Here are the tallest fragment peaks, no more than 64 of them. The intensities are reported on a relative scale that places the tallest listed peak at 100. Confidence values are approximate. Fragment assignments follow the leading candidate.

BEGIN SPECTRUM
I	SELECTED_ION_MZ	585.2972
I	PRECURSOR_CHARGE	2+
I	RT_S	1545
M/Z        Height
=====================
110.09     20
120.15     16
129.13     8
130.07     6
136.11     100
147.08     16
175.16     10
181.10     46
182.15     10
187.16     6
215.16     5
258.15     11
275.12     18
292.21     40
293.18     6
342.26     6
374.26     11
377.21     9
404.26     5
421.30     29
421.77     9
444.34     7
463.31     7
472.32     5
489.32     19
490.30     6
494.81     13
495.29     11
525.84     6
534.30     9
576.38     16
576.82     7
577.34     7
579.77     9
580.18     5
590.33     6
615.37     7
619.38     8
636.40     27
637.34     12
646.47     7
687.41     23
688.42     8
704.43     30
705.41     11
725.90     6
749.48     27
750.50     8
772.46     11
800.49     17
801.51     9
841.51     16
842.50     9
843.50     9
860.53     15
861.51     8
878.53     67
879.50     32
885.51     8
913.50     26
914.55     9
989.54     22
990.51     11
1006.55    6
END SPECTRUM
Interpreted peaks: {"imm. F": 120.15, "y1-H2O": 129.13, "y1": 147.08, "b2-NH3": 275.12, "b2": 292.21, "y3": 374.26, "b3-NH3": 404.26, "b3": 421.30, "y4-NH3": 472.32, "y4": 489.32, "y4 isotope": 490.30, "b4": 534.30, "prec-H2O(2+)": 576.38, "y5-NH3": 619.38, "y5": 636.40, "y5 isotope": 637.34, "y6": 749.48, "y6 isotope": 750.50, "y7-H2O": 860.53, "y7": 878.53, "y7 isotope": 879.50, "y8-NH3": 989.54, "y8-NH3 isotope": 990.51}
Proposed sequence: YQELFDNIK
Posterior probability: 0.99
Modifications: none; Molecular formula: C54H80N12O17; Calculated mass: 1168.5764 Da; Precursor mass error: +2.9 ppm; Explained intensity: 44%; Cleavages seen: 6 of 8; Protein: Asparagine synthase (Nmar_1466, A9A3V0); Protein positions: 5-13; Taxon: Nitrosopumilus maritimus; Order taken from the database: Y1-Q2, N7-I8

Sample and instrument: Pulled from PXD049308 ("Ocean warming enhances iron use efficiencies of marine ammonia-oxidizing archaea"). Sample species: Nitrosopumilus maritimus SCM1. Recorded for this sample: strain: SCM1; material: whole cells; medium: trace metal clean medium with 1 mM ammonia. The protein sample was treated with trypsin for digestion. The mass spectrometer used for acquisition was Orbitrap Fusion. Fragment tolerance: 0.5 m/z.